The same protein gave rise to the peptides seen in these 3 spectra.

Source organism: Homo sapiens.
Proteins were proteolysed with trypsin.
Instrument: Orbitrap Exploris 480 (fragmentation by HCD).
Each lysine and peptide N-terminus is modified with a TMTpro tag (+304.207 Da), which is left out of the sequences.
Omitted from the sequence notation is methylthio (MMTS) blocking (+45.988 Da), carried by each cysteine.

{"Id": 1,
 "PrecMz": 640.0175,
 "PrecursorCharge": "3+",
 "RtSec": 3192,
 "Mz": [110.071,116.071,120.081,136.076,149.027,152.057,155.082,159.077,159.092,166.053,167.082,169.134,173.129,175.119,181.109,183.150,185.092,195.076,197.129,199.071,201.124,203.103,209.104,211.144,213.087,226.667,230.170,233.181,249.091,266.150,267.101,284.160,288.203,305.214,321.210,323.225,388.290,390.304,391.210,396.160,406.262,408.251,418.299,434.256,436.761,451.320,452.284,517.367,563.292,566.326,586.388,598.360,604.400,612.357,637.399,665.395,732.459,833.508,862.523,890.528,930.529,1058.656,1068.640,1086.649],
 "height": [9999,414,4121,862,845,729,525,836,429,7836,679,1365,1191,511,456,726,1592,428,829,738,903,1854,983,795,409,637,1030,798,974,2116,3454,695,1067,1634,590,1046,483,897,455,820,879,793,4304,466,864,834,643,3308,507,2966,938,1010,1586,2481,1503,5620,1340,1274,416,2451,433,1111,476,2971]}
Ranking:
1) LVSQTGPVHAPIFTM(ox) (almost certain)
Matched peaks:
* 110.071 = imm. H
* 166.053 = y1
* 418.299 = b1
* 120.081 = imm. F
* 267.101 = y2
* 517.367 = b2
* 1086.649 = b8
* 612.357 = b9++
* 890.528 = b6
* 203.103 = y2-CH4SO
* 305.214 = intact tag
* 604.400 = b3
* 169.134 = int(PV-CO)
* 732.459 = b4
* 833.508 = b5
* 1058.656 = a8
* 209.104 = int(HA)
* 249.091 = y2-H2O
* 586.388 = b3-H2O
* 390.304 = a1
* 159.077 = int(TG)
* 197.129 = int(PV)
* 396.160 = y3-H2O
* 211.144 = int(PI)
* 183.150 = int(PI-CO)
* 155.082 = int(GP)
* 1068.640 = b8-H2O
* 181.109 = int(HA-CO)
* 391.210 = int(GPVH)

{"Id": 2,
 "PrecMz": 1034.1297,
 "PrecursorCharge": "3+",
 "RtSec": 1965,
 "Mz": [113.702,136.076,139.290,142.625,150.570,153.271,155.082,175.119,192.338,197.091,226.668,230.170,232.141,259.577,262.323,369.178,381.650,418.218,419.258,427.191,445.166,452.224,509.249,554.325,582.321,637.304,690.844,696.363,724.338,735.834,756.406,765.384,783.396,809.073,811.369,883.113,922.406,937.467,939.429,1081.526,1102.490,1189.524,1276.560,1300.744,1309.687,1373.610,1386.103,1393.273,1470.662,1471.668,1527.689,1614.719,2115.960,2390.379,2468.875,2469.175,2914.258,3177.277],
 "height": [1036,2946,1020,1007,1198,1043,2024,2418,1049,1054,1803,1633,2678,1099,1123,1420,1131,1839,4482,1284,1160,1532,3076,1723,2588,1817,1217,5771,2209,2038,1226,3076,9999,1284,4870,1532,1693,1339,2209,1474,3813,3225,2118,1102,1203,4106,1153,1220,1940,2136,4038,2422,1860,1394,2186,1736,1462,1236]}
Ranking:
1) NYNSPGSGQNYSGPPSSYQSSQGGYGR (almost certain)
Matched peaks:
* 783.396 = b4
* 696.363 = b3
* 811.369 = y8
* 419.258 = b1
* 1373.610 = y13
* 1527.689 = y15
* 1102.490 = y10
* 1189.524 = y11
* 509.249 = y5
* 765.384 = b4-H2O
* 136.076 = imm. Y
* 232.141 = y2
* 582.321 = b2
* 1614.719 = y16
* 175.119 = y1
* 724.338 = y7
* 939.429 = y9
* 1471.668 = y14 isotope
* 1276.560 = y12
* 735.834 = y14++
* 155.082 = int(PG)
* 1470.662 = y14
* 637.304 = y6
* 554.325 = a2
* 922.406 = y9-NH3
* 452.224 = y4
* 1081.526 = b8
* 369.178 = int(PPSS)
* 937.467 = b6
* 427.191 = int(PGSGQ)

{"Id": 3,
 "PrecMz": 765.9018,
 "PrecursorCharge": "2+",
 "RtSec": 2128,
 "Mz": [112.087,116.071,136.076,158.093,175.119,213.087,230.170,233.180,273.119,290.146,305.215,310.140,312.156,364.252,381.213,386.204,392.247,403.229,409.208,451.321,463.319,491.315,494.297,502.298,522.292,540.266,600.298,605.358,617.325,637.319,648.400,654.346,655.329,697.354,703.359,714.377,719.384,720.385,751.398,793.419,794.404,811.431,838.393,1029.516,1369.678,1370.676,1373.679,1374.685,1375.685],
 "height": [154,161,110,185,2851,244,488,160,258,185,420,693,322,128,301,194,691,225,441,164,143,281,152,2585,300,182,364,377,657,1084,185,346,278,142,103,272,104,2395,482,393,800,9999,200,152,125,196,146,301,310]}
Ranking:
1) SVNDPPDVLDR (almost certain)
Matched peaks:
* 811.431 = y7
* 175.119 = y1
* 502.298 = y4
* 720.385 = b4
* 637.319 = int(PPDVLD)
* 794.404 = y7-NH3
* 310.140 = int(DPP)
* 392.247 = b1
* 617.325 = y5
* 409.208 = int(PPDV)
* 305.215 = intact tag
* 793.419 = y7-H2O
* 605.358 = b3
* 600.298 = y5-NH3
* 312.156 = int(PDV)
* 522.292 = int(PPDVL)
* 491.315 = b2
* 714.377 = y6
* 273.119 = y2-NH3
* 213.087 = int(DP)
* 403.229 = y3
* 386.204 = y3-NH3
* 158.093 = y1-NH3
* 290.146 = y2
* 540.266 = int(PDVLD)
* 112.087 = imm. R-NH3
* 1029.516 = b7
* 463.319 = a2
* 697.354 = y6-NH3
* 364.252 = a1
* 703.359 = b4-NH3

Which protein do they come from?
Interleukin enhancer-binding factor 3 (ILF3, Q12906).

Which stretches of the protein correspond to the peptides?
SVNDPPDVLDR (190-200), LVSQTGPVHAPIFTM (420-434), NYNSPGSGQNYSGPPSSYQSSQGGYGR (857-883).

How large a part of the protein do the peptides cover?
That is 53 of 894 residues, so 6%.